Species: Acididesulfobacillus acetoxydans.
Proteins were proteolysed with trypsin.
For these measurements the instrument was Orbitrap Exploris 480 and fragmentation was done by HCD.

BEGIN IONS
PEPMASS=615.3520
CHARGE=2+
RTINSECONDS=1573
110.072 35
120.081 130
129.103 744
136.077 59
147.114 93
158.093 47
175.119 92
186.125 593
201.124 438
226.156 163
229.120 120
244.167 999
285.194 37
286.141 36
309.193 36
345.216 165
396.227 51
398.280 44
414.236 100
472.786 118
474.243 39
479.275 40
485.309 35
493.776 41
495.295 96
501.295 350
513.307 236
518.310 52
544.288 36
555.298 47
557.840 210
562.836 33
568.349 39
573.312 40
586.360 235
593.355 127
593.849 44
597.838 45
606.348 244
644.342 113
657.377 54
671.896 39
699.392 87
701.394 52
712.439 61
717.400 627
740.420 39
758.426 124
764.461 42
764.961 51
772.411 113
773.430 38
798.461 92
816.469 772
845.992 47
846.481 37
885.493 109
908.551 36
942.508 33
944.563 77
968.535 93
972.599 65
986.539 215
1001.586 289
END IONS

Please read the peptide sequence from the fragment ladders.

Given a precursor m/z of 615.3520 and a charge of 2+, the neutral mass equals 1228.689 Da.

y fragments, read from the C-terminus, starting with one water and one proton (19.018):
y1 147.114: +128.096 = K
y2 244.167: +97.053 = P
y3 345.216: +101.049 = T
y? 586.360: +241.144 = a gap that could be L/I + Q
y? 717.400: +131.040 = M
y? 816.469: +99.069 = V
y? 944.563: +128.094 = K
y? 1001.586: +57.023 = G
Difference between MH+ and the last y ion: 228.11 = a gap that could be D + L/I, or E + V, or M + P

Start at 1.007 (a proton) and follow the b series from the N-terminus:
b2 229.120: +228.113 = a gap that could be D + L/I, or E + V, or M + P
b3 286.141: +57.021 = G
b4 414.236: +128.095 = K
b5 513.307: +99.071 = V
b6 644.342: +131.035 = M
b? 772.411: +128.069 = a gap that could be Q, or A + G
b? 885.493: +113.082 = L/I
b? 986.539: +101.046 = T
Whole peptide (MH+, less water) minus the last b ion: 225.15 = a gap that could be K + P

That gives [228.113]GKVM[128.069]LTPK; these steps do not settle the rest. Each L may be isoleucine.

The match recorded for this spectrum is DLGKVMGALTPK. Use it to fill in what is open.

228.113 = DL (calculated 228.111)
128.069 = GA (calculated 128.059)
Whole peptide: calculated 1228.685 Da, measured 1228.689.

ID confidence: 0.99
Ions assigned: 129.103 (y1-18), 147.114 (y1), 186.125 (internal GK), 201.124 (a2), 226.156 (y2-18), 229.120 (b2), 244.167 (y2), 285.194 (internal GKV), 286.141 (b3), 345.216 (y3), 396.227 (b4-18), 398.280 (internal LGKV), 414.236 (b4), 472.786 (y9^2), 485.309 (a5), 493.776 (b10^2), 495.295 (b5-18), 501.295 (y10^2), 513.307 (b5), 557.840 (y11^2), 568.349 (y6-18), 586.360 (y6), 606.348 (parent-18^2), 644.342 (b6), 699.392 (y7-18), 717.400 (y7), 772.411 (b8), 798.461 (y8-18), 816.469 (y8), 885.493 (b9), 944.563 (y9), 968.535 (b10-18), 986.539 (b10), 1001.586 (y10)